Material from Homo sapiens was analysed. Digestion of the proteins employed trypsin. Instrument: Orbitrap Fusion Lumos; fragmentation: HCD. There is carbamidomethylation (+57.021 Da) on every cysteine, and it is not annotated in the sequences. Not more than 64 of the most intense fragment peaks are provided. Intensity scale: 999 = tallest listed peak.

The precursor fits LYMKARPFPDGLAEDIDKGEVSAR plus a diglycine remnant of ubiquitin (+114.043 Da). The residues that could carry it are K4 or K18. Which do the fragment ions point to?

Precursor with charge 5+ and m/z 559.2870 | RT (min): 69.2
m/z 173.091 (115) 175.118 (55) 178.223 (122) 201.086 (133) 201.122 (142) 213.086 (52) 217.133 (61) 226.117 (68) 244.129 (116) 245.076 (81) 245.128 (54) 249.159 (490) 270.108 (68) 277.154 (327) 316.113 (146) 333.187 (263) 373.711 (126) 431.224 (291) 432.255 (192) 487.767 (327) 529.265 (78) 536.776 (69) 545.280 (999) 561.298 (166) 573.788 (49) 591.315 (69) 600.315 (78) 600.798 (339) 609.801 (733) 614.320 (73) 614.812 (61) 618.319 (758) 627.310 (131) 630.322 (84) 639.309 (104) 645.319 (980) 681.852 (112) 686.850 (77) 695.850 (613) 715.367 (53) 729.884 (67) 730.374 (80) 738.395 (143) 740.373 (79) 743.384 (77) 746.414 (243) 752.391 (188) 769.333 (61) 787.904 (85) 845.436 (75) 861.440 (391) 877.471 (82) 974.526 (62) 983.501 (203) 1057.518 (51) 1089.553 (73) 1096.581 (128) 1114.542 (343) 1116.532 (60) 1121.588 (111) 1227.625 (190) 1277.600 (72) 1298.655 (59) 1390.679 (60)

It is on K4, making the peptide LYMK[+114.0429]ARPFPDGLAEDIDKGEVSAR. y10(2+) at 545.280, y11(2+) at 609.801 and y12(2+) at 645.319 can be explained by K4 but not by K18.

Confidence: 99%
Peak annotations: 173.091 internal AE-CO, 175.118 y1, 201.086 internal AE, 213.086 internal PD, 217.133 internal PF-CO, 244.129 internal DK, 245.076 internal ED, 245.128 internal PF, 249.159 a2, 270.108 internal PDG, 277.154 b2, 316.113 internal AED, 333.187 y3, 373.711 y7(2+), 431.224 y8(2+), 432.255 y4, 487.767 b7(2+), 545.280 y10(2+), 561.298 y5, 600.315 y6-H2O, 600.798 y11-H2O(2+), 609.801 y11(2+), 618.319 y6, 627.310 internal PFPDGL, 645.319 y12(2+), 686.850 b11-H2O(2+), 695.850 b11(2+), 730.374 y14(2+), 743.384 b12-H2O(2+), 746.414 y7, 752.391 b12(2+), 787.904 b13(2+), 861.440 y8, 877.471 b6, 974.526 b7, 1089.553 y10, 1121.588 b8, 1390.679 b11